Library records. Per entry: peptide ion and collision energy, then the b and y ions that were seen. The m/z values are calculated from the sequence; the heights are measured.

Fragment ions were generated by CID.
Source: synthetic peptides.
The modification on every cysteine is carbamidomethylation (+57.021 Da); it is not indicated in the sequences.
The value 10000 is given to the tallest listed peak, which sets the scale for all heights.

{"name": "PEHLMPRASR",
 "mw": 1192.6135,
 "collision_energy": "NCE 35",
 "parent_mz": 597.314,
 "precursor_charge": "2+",
 "msms": {"175.12": [200, "y1"], "304.65": [100, "b5 2+"], "333.19": [200, "y3"], "359.19": [100, "y6 2+"], "364.16": [900, "b3"], "415.74": [200, "y7 2+"], "466.74": [400, "b8 2+"], "477.25": [600, "b4"], "484.27": [10000, "y8 2+"], "489.29": [400, "y4"], "510.26": [600, "b9 2+"], "548.79": [800, "y9 2+"], "586.34": [1100, "y5"], "608.29": [600, "b5"], "717.38": [700, "y6"], "830.47": [500, "y7"], "861.44": [200, "b7"], "932.48": [200, "b8"], "967.53": [200, "y8"], "1019.51": [500, "b9"]}}

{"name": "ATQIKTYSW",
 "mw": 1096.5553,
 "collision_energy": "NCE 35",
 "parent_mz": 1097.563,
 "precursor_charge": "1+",
 "msms": {"414.23": [2900, "b4"], "542.33": [1400, "b5"], "556.24": [100, "y4"], "643.38": [5000, "b6"], "684.34": [4299, "y5"], "797.42": [2800, "y6"], "806.44": [10000, "b7"], "893.47": [7700, "b8"], "925.48": [600, "y7"], "1026.53": [200, "y8"]}}

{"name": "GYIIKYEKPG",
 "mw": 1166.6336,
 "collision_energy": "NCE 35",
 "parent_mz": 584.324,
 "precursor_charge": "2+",
 "msms": {"173.09": [4099, "y2"], "221.09": [3101, "b2"], "301.19": [2200, "y3"], "334.18": [9199, "b3"], "361.20": [2400, "y6 2+"], "369.71": [100, "b6 2+"], "417.74": [1700, "y7 2+"], "430.23": [1300, "y4"], "434.23": [200, "b7 2+"], "447.26": [3799, "b4"], "474.28": [6699, "y8 2+"], "498.28": [1100, "b8 2+"], "546.81": [2900, "b9 2+"], "555.81": [1600, "y9 2+"], "575.36": [8398, "b5"], "593.29": [5098, "y5"], "721.39": [10000, "y6"], "738.42": [3101, "b6"], "834.47": [7798, "y7"], "867.46": [7598, "b7"], "947.56": [1500, "y8"], "995.56": [9302, "b8"]}}

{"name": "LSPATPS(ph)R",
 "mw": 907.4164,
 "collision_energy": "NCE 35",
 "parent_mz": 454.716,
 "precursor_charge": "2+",
 "msms": {"201.12": [600, "b2"], "306.13": [7500, "y5 2+"], "354.66": [10000, "y6 2+"], "369.21": [200, "b4"], "398.17": [600, "y7 2+"], "439.17": [800, "y3"], "470.26": [400, "b5"], "540.22": [200, "y4"], "708.31": [1200, "y6"]}}

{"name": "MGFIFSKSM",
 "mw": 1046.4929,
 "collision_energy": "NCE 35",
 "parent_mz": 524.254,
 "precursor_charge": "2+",
 "msms": {"150.06": [300, "y1"], "189.07": [600, "b2"], "237.09": [1400, "y2"], "336.14": [4600, "b3"], "365.19": [1000, "y3"], "430.22": [1300, "y7 2+"], "449.22": [4099, "b4"], "449.73": [1700, "b8 2+"], "452.22": [3201, "y4"], "458.73": [400, "y8 2+"], "596.29": [1801, "b5"], "599.29": [10000, "y5"], "683.32": [500, "b6"], "712.37": [4199, "y6"], "811.42": [2000, "b7"], "859.44": [1100, "y7"], "898.45": [2300, "b8"], "916.46": [1400, "y8"]}}

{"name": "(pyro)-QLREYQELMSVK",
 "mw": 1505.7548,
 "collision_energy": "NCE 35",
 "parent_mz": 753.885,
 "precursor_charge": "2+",
 "msms": {"246.18": [500, "y2"], "333.21": [1600, "y3"], "353.69": [100, "y6 2+"], "381.22": [400, "b3"], "401.20": [400, "b6 2+"], "464.25": [1500, "y4"], "465.72": [2200, "b7 2+"], "499.25": [400, "y8 2+"], "510.27": [700, "b4"], "522.26": [800, "b8 2+"], "577.34": [2100, "y5"], "587.78": [200, "b9 2+"], "631.30": [400, "b10 2+"], "641.83": [300, "y10 2+"], "673.33": [1400, "b5"], "680.83": [200, "b11 2+"], "698.37": [200, "y11 2+"], "706.38": [900, "y6"], "801.39": [2400, "b6"], "834.44": [500, "y7"], "930.43": [10000, "b7"], "997.50": [700, "y8"], "1043.52": [6499, "b8"], "1126.54": [500, "y9"], "1174.56": [4299, "b9"], "1261.59": [3301, "b10"], "1360.66": [3701, "b11"]}}